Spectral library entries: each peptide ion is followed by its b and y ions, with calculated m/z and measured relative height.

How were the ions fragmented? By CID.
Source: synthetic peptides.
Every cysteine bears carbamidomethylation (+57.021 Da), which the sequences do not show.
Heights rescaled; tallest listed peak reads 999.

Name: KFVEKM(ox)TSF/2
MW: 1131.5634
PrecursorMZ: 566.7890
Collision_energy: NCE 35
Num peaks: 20
166.086 45 y_1
253.118 81 y_2
276.171 159 b_2
315.152 13 y_5++
354.166 72 y_3
375.239 194 b_3
429.207 32 y_7++
440.733 105 b_7++
484.250 677 b_8++
501.201 126 y_4
502.742 87 y_8++
504.282 299 b_4
629.296 270 y_5
632.377 152 b_5
758.339 342 y_6
779.412 74 b_6
857.407 686 y_7
880.460 102 b_7
967.492 49 b_8
1004.476 999 y_8

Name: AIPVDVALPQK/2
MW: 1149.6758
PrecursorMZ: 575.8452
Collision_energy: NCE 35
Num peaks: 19
185.128 15 b_2
275.171 1 y_2
282.181 1 b_3
372.224 57 y_3
381.250 6 b_4
483.785 999 y_9++
485.308 120 y_4
496.277 5 b_5
540.327 1 y_10++
556.345 13 y_5
595.345 13 b_6
655.414 6 y_6
666.382 103 b_7
770.441 18 y_7
779.466 48 b_8
869.509 6 y_8
876.519 1 b_9
966.562 123 y_9
1004.578 5 b_10

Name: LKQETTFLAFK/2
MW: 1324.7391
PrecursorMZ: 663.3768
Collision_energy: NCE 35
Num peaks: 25
242.186 144 b_2
294.181 56 y_2
351.195 1 b_6++
365.218 66 y_3
370.245 112 b_3
414.237 25 y_7++
424.729 1 b_7++
478.302 49 y_4
481.271 20 b_8++
499.287 33 b_4
542.787 19 y_9++
590.324 13 b_10++
600.335 21 b_5
606.835 309 y_10++
625.371 66 y_5
701.383 16 b_6
726.419 83 y_6
827.466 203 y_7
848.451 24 b_7
956.509 364 y_8
961.535 66 b_8
1032.572 106 b_9
1084.567 999 y_9
1179.641 78 b_10
1212.662 3 y_10

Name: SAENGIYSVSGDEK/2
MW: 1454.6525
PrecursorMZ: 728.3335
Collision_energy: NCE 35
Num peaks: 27
276.155 41 y_2
288.119 21 b_3
361.172 2 y_7++
391.182 19 y_3
402.162 27 b_4
448.204 106 y_4
459.183 28 b_5
499.245 3 y_9++
535.236 374 y_5
572.267 116 b_6
584.778 6 y_11++
634.304 107 y_6
649.299 142 y_12++
684.818 15 y_13++
721.336 344 y_7
735.331 16 b_7
822.363 33 b_8
884.400 999 y_8
921.431 74 b_9
997.484 104 y_9
1008.463 49 b_10
1054.505 162 y_10
1065.485 6 b_11
1168.548 141 y_11
1180.512 60 b_12
1297.591 24 y_12
1309.554 26 b_13

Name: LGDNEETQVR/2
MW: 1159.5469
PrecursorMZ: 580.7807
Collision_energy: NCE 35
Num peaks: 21
171.113 17 b_2
175.119 94 y_1
274.187 246 y_2
286.140 85 b_3
381.193 10 y_6++
400.183 90 b_4
402.246 289 y_3
438.215 25 y_7++
495.728 79 y_8++
503.294 756 y_4
524.239 72 y_9++
529.225 167 b_5
632.336 999 y_5
658.268 86 b_6
759.316 35 b_7
761.379 362 y_6
875.422 242 y_7
887.374 53 b_8
986.443 103 b_9
990.449 137 y_8
1047.470 207 y_9

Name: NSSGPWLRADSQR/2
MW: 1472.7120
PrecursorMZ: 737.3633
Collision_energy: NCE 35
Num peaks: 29
289.114 3 b_3
303.178 18 y_2
346.136 4 b_4
366.691 2 y_6++
390.210 773 y_3
423.233 4 y_7++
443.188 3 b_5
485.249 3 b_9++
505.237 42 y_4
516.273 9 y_8++
542.762 12 b_10++
576.274 107 y_5
586.278 7 b_11++
593.310 59 y_10++
629.268 20 b_6
636.826 65 y_11++
650.307 15 b_12++
680.342 61 y_12++
742.352 4 b_7
845.459 12 y_7
898.453 44 b_8
969.490 26 b_9
1031.538 1 y_8
1084.517 999 b_10
1128.591 3 y_9
1171.549 23 b_11
1185.612 2 y_10
1272.644 11 y_11
1299.608 84 b_12

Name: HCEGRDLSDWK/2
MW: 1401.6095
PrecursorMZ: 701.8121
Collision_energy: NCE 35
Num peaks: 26
298.097 108 b_2
333.192 468 y_2
378.148 12 b_6++
382.185 3 y_6++
427.139 20 b_3
448.219 78 y_3
460.235 9 y_7++
478.206 14 b_8++
484.161 14 b_4
488.746 13 y_8++
535.720 407 b_9++
553.267 7 y_9++
628.759 234 b_10++
633.283 150 y_10++
640.262 24 b_5
648.335 160 y_5
755.289 158 b_6
763.362 24 y_6
868.373 33 b_7
919.463 6 y_7
955.405 24 b_8
976.485 52 y_8
1070.432 999 b_9
1105.527 81 y_9
1256.511 39 b_10
1265.558 47 y_10

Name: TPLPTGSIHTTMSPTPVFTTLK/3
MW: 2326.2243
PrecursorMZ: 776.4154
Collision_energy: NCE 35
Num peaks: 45
260.197 5 y_2
305.184 11 y_5++
312.192 119 b_3
361.245 22 y_3
403.245 49 y_7++
409.245 4 b_4
452.748 67 b_9++
462.292 25 y_4
502.295 91 y_9++
503.272 90 b_10++
510.292 21 b_5
545.811 73 y_10++
553.796 85 b_11++
567.314 42 b_6
609.361 46 y_5
611.331 144 y_11++
619.316 63 b_12++
654.346 255 b_7
661.855 74 y_12++
662.832 171 b_13++
708.429 50 y_6
712.379 193 y_13++
761.882 296 b_15++
767.430 655 b_8
805.482 163 y_7
810.409 11 b_16++
837.450 15 y_15++
859.943 61 b_17++
880.966 57 y_16++
904.489 50 b_9
906.529 69 y_8
909.477 50 y_17++
933.477 91 b_18++
960.001 109 y_18++
1003.582 353 y_9
1005.536 90 b_10
1008.527 999 y_19++
1034.525 57 b_20++
1090.614 249 y_10
1106.584 9 b_11
1221.655 120 y_11
1237.625 23 b_12
1322.702 43 y_12
1324.657 39 b_13
1423.750 28 y_13